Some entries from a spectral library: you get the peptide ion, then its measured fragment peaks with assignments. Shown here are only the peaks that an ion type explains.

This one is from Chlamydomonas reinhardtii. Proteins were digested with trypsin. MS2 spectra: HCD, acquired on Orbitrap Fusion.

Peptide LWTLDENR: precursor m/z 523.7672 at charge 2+
mass_to_charge=159.09; ab=7; label=imm. W
mass_to_charge=175.12; ab=6; label=y1
mass_to_charge=272.18; ab=28; label=a2
mass_to_charge=289.16; ab=10; label=y2
mass_to_charge=300.17; ab=25; label=b2
mass_to_charge=365.18; ab=6; label=y6-H2O++
mass_to_charge=418.20; ab=15; label=y3
mass_to_charge=514.76; ab=9; label=parent-H2O++
mass_to_charge=533.23; ab=17; label=y4
mass_to_charge=646.31; ab=18; label=y5
mass_to_charge=729.35; ab=5; label=y6-H2O
mass_to_charge=730.34; ab=4; label=y6-NH3
mass_to_charge=747.36; ab=100; label=y6
mass_to_charge=933.44; ab=14; label=y7
Estimated confidence: near certain

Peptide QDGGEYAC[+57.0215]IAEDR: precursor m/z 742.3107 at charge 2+
mass_to_charge=175.12; ab=19; label=y1
mass_to_charge=187.07; ab=10; label=int. GE
mass_to_charge=226.08; ab=9; label=b2-H2O
mass_to_charge=227.07; ab=8; label=b2-NH3
mass_to_charge=244.09; ab=29; label=b2
mass_to_charge=284.09; ab=12; label=b3-NH3
mass_to_charge=290.15; ab=17; label=y2
mass_to_charge=340.12; ab=9; label=b4-H2O
mass_to_charge=341.11; ab=18; label=b4-NH3
mass_to_charge=419.19; ab=17; label=y3
mass_to_charge=469.17; ab=9; label=b5-H2O
mass_to_charge=470.15; ab=29; label=b5-NH3
mass_to_charge=490.23; ab=52; label=y4
mass_to_charge=603.31; ab=31; label=y5
mass_to_charge=633.22; ab=12; label=b6-NH3
mass_to_charge=704.25; ab=10; label=b7-NH3
mass_to_charge=733.30; ab=100; label=parent-H2O++
mass_to_charge=763.34; ab=49; label=y6
mass_to_charge=834.38; ab=58; label=y7
mass_to_charge=997.44; ab=63; label=y8
mass_to_charge=1240.53; ab=33; label=y11
Estimated confidence: near certain

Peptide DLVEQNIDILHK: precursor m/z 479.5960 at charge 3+
mass_to_charge=110.07; ab=6; label=imm. H
mass_to_charge=201.12; ab=100; label=a2
mass_to_charge=229.12; ab=19; label=b2
mass_to_charge=266.16; ab=4; label=y2-H2O
mass_to_charge=284.17; ab=17; label=y2
mass_to_charge=357.18; ab=5; label=int. VEQ
mass_to_charge=397.26; ab=5; label=y3
mass_to_charge=510.34; ab=9; label=y4
mass_to_charge=546.30; ab=10; label=y9-H2O++
mass_to_charge=555.30; ab=5; label=y9++
mass_to_charge=625.37; ab=23; label=y5
mass_to_charge=738.45; ab=7; label=y6
mass_to_charge=852.49; ab=10; label=y7
mass_to_charge=963.52; ab=5; label=y8-NH3
mass_to_charge=980.55; ab=7; label=y8
Estimated confidence: near certain